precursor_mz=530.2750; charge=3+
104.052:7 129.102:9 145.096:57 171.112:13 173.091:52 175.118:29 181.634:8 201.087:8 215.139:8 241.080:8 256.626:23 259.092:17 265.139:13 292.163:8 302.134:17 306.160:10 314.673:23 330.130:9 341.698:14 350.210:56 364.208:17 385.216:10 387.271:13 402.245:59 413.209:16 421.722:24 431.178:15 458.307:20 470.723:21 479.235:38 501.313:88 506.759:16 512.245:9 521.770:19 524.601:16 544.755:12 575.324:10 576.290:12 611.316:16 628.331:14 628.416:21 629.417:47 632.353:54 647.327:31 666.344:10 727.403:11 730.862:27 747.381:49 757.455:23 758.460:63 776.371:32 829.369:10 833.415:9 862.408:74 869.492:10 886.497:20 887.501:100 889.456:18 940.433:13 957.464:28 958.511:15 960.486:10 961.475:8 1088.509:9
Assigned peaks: 175.12 y1 | 402.25 y3 | 501.31 y4 | 632.35 y5 | 747.38 y6 | 862.41 y7 | 961.48 y8 | 666.34 y11++ | 730.86 y12++ | 265.14 b4++ | 314.67 b5++ | 727.40 b6 | 364.21 b6++ | 421.72 b7++ | 957.46 b8 | 479.24 b8++ | 1088.51 b9 | 544.76 b9++ | 385.22 y3-NH3 | 521.77 y9-H2O++ | 512.25 b4-NH3 | 256.63 b4-NH3++ | 611.32 b5-NH3 | 306.16 b5-NH3++ | 413.21 b7-NH3++ | 940.43 b8-NH3 | 470.72 b8-NH3++ | 524.60 prec-NH3+++ | 330.13 VDD internal | 104.05 imm M
Match: KERDVVDDMVNIR (0.99)
Modifications: none
Calculated mass: 1587.8039 Da
Intensity explained: 49%
Backbone bonds with an ion: 10 of 12
Neutral mass: 1587.803 Da
Residues the ladder does not order: R3-D4, N11-I12
Likely also present: TAEEVAALVR/2 at m/z 529.79, with 173.09 b2 | 302.13 b3 | 387.27 y3 | 431.18 b4 | 458.31 y4 | 628.42 y6 | 757.46 y7 | 886.50 y8

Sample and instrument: Source species: Arabidopsis thaliana. Sample details: genotype: DCS3 overexpression (HA tag); treatment: immunoprecipitation bait DCS3 (HA tag). Digested with trypsin. MS2 spectra: HCD, acquired on Orbitrap Fusion.